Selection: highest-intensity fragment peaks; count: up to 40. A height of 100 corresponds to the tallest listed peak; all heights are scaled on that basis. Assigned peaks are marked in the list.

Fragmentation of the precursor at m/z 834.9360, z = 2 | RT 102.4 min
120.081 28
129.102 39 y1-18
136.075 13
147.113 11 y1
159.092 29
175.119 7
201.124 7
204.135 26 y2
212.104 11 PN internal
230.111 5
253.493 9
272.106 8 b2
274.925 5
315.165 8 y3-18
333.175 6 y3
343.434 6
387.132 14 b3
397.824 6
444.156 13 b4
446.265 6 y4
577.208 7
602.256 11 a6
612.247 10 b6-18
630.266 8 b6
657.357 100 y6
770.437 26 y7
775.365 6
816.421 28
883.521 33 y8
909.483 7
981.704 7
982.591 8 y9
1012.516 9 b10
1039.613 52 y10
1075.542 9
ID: C[+39.9949]KDGSVGVLLPNLEGK (moderate, 75%)

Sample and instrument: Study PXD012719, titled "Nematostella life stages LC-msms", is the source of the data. Material from Nematostella vectensis was analysed. The peptides come from proteins digested with trypsin. Precursors were fragmented using HCD; instrument: Q Exactive.